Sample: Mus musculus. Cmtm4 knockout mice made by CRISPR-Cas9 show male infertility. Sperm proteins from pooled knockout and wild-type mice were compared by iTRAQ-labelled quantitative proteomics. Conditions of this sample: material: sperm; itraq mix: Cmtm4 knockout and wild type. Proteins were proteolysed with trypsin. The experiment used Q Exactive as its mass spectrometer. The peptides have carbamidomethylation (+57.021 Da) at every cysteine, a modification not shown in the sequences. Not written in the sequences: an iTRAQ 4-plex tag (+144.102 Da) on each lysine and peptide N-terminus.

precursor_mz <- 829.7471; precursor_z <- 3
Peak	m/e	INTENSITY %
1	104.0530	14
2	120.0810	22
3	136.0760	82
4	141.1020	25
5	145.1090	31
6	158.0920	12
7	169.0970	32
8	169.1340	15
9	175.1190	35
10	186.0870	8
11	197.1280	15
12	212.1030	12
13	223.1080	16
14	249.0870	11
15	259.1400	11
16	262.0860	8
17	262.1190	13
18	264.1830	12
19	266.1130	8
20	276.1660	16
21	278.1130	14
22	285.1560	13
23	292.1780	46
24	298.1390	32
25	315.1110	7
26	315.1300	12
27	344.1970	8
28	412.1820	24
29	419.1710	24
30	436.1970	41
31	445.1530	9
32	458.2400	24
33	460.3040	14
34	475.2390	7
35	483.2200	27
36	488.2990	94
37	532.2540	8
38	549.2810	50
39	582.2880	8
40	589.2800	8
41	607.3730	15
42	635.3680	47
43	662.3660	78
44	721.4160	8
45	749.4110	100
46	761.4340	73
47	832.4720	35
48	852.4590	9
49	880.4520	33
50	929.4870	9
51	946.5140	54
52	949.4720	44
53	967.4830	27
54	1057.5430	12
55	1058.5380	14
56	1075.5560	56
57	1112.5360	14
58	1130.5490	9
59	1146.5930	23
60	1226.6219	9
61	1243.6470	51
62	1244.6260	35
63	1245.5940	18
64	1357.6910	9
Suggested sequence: FPVFNMSYNPAENAVLLCTR (prob. 0.99)
PTMs: only the fixed ones
Molecular formula: C109[13C]3H171N28[15N]O31S2
Monoisotopic mass: 2486.2208 Da
Bond coverage: 18 of 19
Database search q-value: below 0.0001
Protein match: Coatomer subunit alpha (Copa, Q8CIE6)
Species: Mus musculus
Precursor neutral mass: 2486.219 Da
Fragment matches:
imm. M 104.0530
imm. F 120.0810
imm. Y 136.0760
internal-PA-CO 141.1020
whole tag 145.1090
y1-NH3+ 158.0920
internal-PA 169.0970
internal-PV-CO 169.1340
y1+ 175.1190
internal-NA 186.0870
internal-PV 197.1280
internal-NP 212.1030
y2-NH3+ 259.1400
internal-CT 262.0860
internal-FN 262.1190
a1+ 264.1830
y2+ 276.1660
internal-YN 278.1130
internal-NAV 285.1560
b1+ 292.1780
internal-PAE 298.1390
internal-AEN 315.1300
internal-PVF 344.1970
internal-NPAE 412.1820
y3-NH3+ 419.1710
y3+ 436.1970
internal-PVFN 458.2400
a3+ 460.3040
internal-PAENA 483.2200
b3+ 488.2990
y4-NH3+ 532.2540
y4+ 549.2810
internal-PAENAV 582.2880
internal-PVFNM 589.2800
a4+ 607.3730
b4+ 635.3680
y5+ 662.3660
a5+ 721.4160
b5+ 749.4110
y6+ 761.4340
y7+ 832.4720
a6+ 852.4590
b6+ 880.4520
y8-NH3+ 929.4870
y8+ 946.5140
b7-H2O+ 949.4720
b7+ 967.4830
y9-H2O+ 1057.5430
y9-NH3+ 1058.5380
y9+ 1075.5560
b8-H2O+ 1112.5360
b8+ 1130.5490
y10+ 1146.5930
y11-NH3+ 1226.6219
y11+ 1243.6470
y12+ 1357.6910